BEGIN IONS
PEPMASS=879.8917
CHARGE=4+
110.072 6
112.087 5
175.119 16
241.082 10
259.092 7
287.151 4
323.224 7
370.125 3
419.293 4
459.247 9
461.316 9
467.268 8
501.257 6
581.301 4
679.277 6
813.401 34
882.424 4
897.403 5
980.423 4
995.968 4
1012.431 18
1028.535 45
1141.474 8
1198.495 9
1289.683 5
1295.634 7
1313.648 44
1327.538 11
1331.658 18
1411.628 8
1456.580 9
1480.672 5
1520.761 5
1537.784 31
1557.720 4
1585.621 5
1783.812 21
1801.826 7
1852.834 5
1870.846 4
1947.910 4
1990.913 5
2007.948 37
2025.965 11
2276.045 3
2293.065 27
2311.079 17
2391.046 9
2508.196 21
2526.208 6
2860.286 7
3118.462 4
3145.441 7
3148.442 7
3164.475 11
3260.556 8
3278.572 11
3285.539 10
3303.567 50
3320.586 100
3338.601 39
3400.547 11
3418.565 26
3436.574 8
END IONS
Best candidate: [TMTpro]-RPPEEDFRHS[Phospho]PEEDFRQS[Phospho]PQEHFR
How sure: good, 90%
Theoretical neutral mass: 3515.5370 Da | Bond coverage: 7 of 23 | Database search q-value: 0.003 | Source protein: RNA-binding protein 12B (RBM12B, Q8IXT5) | Taxon: Homo sapiens | Measured neutral mass: 3515.538 Da | Stretches of unproven order: P2-D6, F7-E13, F15-S18, P19-E21, H22-F23
Annotation: b6 1028.535, y10-H3PO4 1313.648, b14-H3PO4 2007.948, y6 813.401, b10-H3PO4 1537.784, y14-H3PO4 1783.812, y1 175.119, y3 459.247, b1 461.316, y10 1411.628, H immonium 110.072, b21-H3PO4(2+) 1480.672, b13 1990.913, R-NH3 immonium 112.087, y7-H3PO4 882.424, y12-H3PO4 1557.720

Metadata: Species: Homo sapiens. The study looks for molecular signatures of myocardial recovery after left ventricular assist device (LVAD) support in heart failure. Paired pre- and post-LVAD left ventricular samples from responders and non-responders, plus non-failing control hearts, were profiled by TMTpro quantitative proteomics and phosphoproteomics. SP3 digestion with Lys-C/trypsin, serial TiO2 then Fe-NTA phosphopeptide enrichment, TMTpro labelling, high-pH reversed-phase fractionation into 12 fractions, nanoLC C18 on Q Exactive HF-X, MS2 by HCD. Recorded for this sample: material: left ventricular myocardium. The enzyme used for digestion was trypsin. The instrument was Q Exactive HF-X. The software merged each recognised isotope cluster into one peak at charge 1.